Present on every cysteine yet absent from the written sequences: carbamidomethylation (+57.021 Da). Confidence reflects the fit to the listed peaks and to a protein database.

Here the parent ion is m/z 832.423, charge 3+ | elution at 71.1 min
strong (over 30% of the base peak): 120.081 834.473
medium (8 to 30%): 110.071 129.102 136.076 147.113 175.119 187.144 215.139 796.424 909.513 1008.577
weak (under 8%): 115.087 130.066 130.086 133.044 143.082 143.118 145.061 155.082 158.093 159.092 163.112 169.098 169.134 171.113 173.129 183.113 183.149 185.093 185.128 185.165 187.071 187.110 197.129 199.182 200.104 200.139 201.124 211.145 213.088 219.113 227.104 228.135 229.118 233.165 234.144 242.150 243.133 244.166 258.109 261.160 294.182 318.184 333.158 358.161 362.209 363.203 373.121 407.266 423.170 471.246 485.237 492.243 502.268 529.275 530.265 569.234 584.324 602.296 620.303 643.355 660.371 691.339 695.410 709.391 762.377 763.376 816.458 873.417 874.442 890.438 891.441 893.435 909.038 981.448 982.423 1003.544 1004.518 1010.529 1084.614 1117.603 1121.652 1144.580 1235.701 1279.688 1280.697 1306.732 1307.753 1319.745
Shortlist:
1. LEDLLESTDYTVLLQAAQETSR | confident
Formula: C107H175N27O41; Theoretical neutral mass: 2494.2439 Da; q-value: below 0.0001; Source protein: Tenascin-R (TNR, G1TEG5)
Peak assignments: Imm-Y 136.076; y1-NH3 158.093; y1 175.119; a2 215.139; b2 243.133; b3 358.161; y3 363.203; b4 471.246; y4 492.243; y9++ 502.268; b5 584.324; y5-H2O 602.296; y5 620.303; y6 691.339; y7 762.377; y8-NH3 873.417; y8 890.438

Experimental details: The sample was taken from Oryctolagus cuniculus. Sample details: material: brain-derived extracellular vesicles. The digestion used trypsin. Data were collected on Orbitrap Exploris 240.